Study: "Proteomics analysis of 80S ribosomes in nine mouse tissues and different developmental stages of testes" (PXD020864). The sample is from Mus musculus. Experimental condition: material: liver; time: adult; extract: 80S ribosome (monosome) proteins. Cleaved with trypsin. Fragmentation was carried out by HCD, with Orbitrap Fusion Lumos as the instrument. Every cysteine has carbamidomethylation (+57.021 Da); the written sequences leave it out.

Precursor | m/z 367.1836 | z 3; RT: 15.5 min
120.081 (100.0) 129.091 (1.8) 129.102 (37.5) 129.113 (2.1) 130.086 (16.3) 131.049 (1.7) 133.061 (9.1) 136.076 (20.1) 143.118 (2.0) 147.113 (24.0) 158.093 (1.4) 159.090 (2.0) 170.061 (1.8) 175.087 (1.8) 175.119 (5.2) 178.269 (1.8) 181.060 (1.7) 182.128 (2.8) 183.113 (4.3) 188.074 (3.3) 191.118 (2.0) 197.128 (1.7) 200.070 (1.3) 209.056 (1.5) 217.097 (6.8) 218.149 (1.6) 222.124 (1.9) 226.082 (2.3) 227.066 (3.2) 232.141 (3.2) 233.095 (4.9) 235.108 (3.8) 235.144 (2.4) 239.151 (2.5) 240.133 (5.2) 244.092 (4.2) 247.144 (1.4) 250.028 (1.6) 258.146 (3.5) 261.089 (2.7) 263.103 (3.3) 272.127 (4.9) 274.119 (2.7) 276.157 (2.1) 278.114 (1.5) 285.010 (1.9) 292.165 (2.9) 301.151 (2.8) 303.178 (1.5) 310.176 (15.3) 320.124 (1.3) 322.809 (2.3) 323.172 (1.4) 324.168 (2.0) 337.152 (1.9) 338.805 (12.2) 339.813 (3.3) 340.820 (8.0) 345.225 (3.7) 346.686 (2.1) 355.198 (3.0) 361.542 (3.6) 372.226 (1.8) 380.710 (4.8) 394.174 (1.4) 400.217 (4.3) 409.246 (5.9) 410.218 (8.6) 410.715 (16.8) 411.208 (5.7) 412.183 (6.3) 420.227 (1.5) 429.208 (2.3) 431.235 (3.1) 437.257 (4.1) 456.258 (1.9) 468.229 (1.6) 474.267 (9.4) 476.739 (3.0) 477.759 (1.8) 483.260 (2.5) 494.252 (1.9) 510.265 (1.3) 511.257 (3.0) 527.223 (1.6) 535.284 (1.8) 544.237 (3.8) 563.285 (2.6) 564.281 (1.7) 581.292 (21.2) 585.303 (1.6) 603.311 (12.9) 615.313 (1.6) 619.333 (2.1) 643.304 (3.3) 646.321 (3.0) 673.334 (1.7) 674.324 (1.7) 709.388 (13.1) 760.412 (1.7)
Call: FDQKGDVYK
Chance of being right: 0.99
Mods: none; Formula: C50H74N12O16; Precursor mass error: -5.1 ppm; Bonds covered: 7 of 8; Order not shown by the fragments: G5-D6
Peak assignments: 120.081 -> Imm-F; 129.102 -> y1-H2O; 147.113 -> y1; 581.292 -> y5; 136.076 -> Imm-Y; 410.715 -> y7-NH3 2+; 130.086 -> y1-NH3; 310.176 -> y2; 709.388 -> y6; 410.218 -> y7-H2O 2+; 409.246 -> y3; 400.217 -> int KGDV; 244.092 -> int DQ; 235.108 -> a2; 263.103 -> b2; 355.198 -> y6 2+; 476.739 -> y8 2+; 292.165 -> y2-H2O; 301.151 -> int KGD; 563.285 -> y5-H2O; 429.208 -> int DQKG; 346.686 -> y6-NH3 2+; 337.152 -> b6-H2O 2+; 468.229 -> y8-NH3 2+